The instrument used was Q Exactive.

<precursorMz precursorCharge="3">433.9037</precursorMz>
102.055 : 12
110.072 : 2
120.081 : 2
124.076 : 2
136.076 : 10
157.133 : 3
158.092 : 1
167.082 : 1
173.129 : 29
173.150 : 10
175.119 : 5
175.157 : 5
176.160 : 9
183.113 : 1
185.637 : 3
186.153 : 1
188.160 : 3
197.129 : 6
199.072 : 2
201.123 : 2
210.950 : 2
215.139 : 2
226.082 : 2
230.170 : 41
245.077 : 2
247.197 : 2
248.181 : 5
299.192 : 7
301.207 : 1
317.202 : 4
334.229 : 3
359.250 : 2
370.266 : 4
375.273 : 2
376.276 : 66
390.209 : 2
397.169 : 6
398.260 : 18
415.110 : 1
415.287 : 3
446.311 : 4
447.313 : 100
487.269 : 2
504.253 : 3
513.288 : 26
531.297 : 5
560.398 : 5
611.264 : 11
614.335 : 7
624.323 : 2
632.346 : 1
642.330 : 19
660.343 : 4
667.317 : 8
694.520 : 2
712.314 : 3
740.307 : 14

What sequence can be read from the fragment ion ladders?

The uncharged mass of the precursor at m/z 433.9037 (3+) is 1298.689 Da.

y ions in order from the C-terminus, measured from water plus a proton (19.018):
y1 376.276: +357.258 = K(+229.16)
y2 447.313: +71.037 = A
y3 560.398: +113.085 = L/I
Subtracting the last y ion from MH+: 739.30 = residues not identified by this step

With a proton (1.007) as the starting point, the b ladder from the N-terminus reads:
b1 397.169: +396.162 = S(+79.97) with the terminal +229.16
b3 611.264: +214.095 = a gap consistent with D + V
b4 740.307: +129.043 = E
The gap from the last b ion to the whole peptide (MH+, less water) is 541.38, which corresponds to residues not identified by this step

Reading, N- to C-terminus: [TMT6plex]-S[Phospho]<214.095>ELAK[TMT6plex] (unresolved stretches are given as masses). Any L could be I.

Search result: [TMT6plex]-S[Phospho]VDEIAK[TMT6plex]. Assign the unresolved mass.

VD weighs 214.095, for the gap of 214.095.
Whole peptide: calculated 1298.689 Da, measured 1298.689.

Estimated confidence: 99%
Peaks accounted for: y1+ +K[TMT6plex] = 376.28, y2+ +A = 447.31, y3+ +I = 560.40, b1+ +[TMT6plex]-S[Phospho] = 397.17, b3+ +VD = 611.26, b4+ +E = 740.31, y1-NH3+ = 359.25, b2-H3PO4+ = 398.26, b3-H3PO4+ = 513.29, b4-H3PO4+ = 642.33, a4+ = 712.31, internal DE = 245.08, imm E = 102.06, cleaved tag = 230.17